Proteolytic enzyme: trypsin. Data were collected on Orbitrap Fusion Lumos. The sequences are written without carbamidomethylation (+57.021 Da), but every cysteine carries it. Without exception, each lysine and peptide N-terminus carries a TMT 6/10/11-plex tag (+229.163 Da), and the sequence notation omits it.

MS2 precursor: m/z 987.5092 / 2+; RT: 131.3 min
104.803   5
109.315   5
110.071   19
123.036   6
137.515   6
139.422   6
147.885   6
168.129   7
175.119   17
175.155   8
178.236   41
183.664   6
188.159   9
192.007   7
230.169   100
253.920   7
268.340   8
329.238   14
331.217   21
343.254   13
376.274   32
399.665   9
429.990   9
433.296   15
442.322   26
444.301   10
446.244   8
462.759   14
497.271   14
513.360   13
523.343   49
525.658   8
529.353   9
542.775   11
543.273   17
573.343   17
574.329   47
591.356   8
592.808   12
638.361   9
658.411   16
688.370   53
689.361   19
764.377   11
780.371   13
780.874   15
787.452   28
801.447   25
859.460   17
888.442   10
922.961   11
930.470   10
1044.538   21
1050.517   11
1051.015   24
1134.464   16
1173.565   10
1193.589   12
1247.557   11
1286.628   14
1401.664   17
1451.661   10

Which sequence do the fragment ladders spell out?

For the precursor at m/z 987.5092 in charge state 2+, the neutral mass is 1973.004 Da.

Here is the y series, read from the C-terminus and starting from water plus a proton (19.018):
y1 376.274: +357.256 = K(+229.16)
y2 523.343: +147.069 = F
y3 638.361: +115.018 = D
y5 930.470: +292.109 = a gap consistent with E + Y
y? 1286.628: +356.158 = unidentified residues
y? 1401.664: +115.036 = D
Last y ion to whole peptide (MH+): 572.35 = unidentified residues

b ions in order from the N-terminus, measured from a proton (1.007):
b1 331.217: +330.210 = T with the terminal +229.16
b2 444.301: +113.084 = L/I
b3 573.343: +129.042 = E
b4 688.370: +115.027 = D
b5 801.447: +113.077 = L/I
b7 1044.538: +243.091 = a gap consistent with D + Q, or E + N, or G + W
b8 1173.565: +129.027 = E
b10 1451.661: +278.096 = a gap consistent with D + Y, or F + M
How far from the last b ion to MH+ minus water? 504.34 = a gap consistent with F + K(+229.16)

Given the precursor mass, the b ion at 1173.565 and the y ion at 638.361 break bonds that are 163.09 apart: Y

The steps fix TLEDL(243.091 Da)EYDFK, where a mass stands for residues that they leave open. Read L as L or I.

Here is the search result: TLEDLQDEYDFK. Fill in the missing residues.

Gap 243.091 -> QD (243.086)
Peptide mass: 1973.004 Da (calculated).

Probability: 0.99
Fragment annotation: 230.169: intact tag, 688.370: b4, 523.343: y2, 376.274: y1, 801.447: b5, 331.217: b1, 1044.538: b7, 1401.664: y9, 573.343: b3, 1286.628: y8, 1173.565: b8, 444.301: b2, 930.470: y5, 1451.661: b10, 638.361: y3